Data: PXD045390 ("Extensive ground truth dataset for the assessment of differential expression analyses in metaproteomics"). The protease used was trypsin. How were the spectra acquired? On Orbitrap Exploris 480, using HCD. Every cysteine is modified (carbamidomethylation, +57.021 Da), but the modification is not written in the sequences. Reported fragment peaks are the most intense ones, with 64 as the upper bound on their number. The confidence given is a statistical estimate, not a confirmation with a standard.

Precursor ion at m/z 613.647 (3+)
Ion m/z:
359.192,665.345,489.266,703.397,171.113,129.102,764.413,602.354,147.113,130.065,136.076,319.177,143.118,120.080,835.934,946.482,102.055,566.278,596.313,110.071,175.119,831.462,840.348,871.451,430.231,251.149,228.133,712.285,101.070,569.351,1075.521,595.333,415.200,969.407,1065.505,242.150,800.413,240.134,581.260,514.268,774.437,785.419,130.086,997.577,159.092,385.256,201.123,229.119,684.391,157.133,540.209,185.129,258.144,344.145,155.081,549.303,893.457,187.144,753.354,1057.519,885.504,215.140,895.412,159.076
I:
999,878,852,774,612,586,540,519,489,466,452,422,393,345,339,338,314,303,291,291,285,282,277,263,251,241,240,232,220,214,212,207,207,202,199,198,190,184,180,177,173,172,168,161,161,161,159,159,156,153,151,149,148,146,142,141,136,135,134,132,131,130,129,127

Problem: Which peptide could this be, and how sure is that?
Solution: IHPM[+15.9949]AVVEDGATIGEGVK
Probability correct: 0.99

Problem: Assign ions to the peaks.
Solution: 147.11 -> y1, 489.27 -> y5, 602.35 -> y6, 703.40 -> y7, 774.44 -> y8, 831.46 -> y9, 946.48 -> y10, 1075.52 -> y11, 251.15 -> b2, 566.28 -> b5, 665.35 -> b6, 764.41 -> b7, 893.46 -> b8, 1065.51 -> b10, 129.10 -> y1-H2O, 130.09 -> y1-NH3, 1057.52 -> y11-H2O, 344.15 -> internal VED, 415.20 -> internal PM[+15.9949]AV, 514.27 -> internal PM[+15.9949]AVV, 102.06 -> E immonium, 110.07 -> H immonium

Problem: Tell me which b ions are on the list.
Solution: b2, b5, b6, b7, b8 and b10.